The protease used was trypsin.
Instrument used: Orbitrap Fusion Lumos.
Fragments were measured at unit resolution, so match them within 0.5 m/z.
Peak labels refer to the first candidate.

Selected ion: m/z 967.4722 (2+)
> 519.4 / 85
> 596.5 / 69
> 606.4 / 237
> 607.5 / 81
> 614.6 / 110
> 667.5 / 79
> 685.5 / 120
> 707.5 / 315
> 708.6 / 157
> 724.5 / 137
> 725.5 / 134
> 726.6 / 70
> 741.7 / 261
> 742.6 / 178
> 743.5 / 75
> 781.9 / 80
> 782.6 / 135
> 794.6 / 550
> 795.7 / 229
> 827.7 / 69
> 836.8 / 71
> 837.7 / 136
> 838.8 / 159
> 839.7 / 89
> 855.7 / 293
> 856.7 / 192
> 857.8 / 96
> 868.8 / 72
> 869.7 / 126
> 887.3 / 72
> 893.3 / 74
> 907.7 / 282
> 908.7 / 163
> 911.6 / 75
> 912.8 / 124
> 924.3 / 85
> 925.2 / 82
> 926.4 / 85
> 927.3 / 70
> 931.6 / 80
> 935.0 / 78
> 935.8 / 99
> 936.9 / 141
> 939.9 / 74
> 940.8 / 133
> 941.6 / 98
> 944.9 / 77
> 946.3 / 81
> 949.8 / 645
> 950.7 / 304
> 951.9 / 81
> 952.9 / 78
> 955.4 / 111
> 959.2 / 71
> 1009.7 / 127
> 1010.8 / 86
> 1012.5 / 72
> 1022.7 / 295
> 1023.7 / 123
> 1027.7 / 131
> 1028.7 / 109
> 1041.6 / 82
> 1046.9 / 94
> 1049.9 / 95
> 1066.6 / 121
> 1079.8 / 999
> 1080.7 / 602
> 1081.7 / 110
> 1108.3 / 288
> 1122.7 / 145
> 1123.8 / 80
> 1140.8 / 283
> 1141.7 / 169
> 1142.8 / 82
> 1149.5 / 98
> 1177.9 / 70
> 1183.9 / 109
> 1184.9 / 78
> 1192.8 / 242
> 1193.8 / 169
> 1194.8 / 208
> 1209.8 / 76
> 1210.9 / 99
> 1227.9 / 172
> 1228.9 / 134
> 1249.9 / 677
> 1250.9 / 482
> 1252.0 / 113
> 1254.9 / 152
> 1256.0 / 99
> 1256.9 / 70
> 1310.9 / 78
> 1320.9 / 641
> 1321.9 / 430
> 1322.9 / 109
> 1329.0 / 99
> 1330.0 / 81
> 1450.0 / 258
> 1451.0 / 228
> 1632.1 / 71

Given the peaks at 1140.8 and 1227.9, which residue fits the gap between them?
Measured gap 87.1 versus residue mass 87.0: a match to serine (S).

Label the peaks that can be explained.
y4 519.4
b5-H2O 596.5
y5 606.4
y5 isotope 607.5
b5 614.6
b6-H2O 667.5
b6 685.5
y6 707.5
y6 isotope 708.6
b7-H2O 724.5
b7 742.6
b7 isotope 743.5
y7 794.6
y7 isotope 795.7
a8 827.7
b8-H2O 837.7
y16(2+) 838.8
b8 855.7
b8 isotope 856.7
y8 907.7
y8 isotope 908.7
b9 912.8
b10-H2O 1009.7
b10-H2O isotope 1010.8
y9 1022.7
y9 isotope 1023.7
b10 1027.7
b10 isotope 1028.7
y10 1079.8
y10 isotope 1080.7
b11 1140.8
b11 isotope 1141.7
y11 1192.8
y11 isotope 1193.8
b12-H2O 1209.8
b12 1227.9
b12 isotope 1228.9
y12 1249.9
y12 isotope 1250.9
b13-H2O 1310.9
y13 1320.9
y13 isotope 1321.9
b13 1329.0
b13 isotope 1330.0
y14 1450.0
y14 isotope 1451.0
b16 1632.1

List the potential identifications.
* EELLEAGLGDLSTSTDQR 99%

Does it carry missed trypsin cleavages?
Zero missed sites.

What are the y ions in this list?
y4, y5, y6, y7, y8, y9, y10, y11, y12, y13, y14 and y16.

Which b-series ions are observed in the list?
b5, b6, b7, b8, b9, b10, b11, b12, b13 and b16.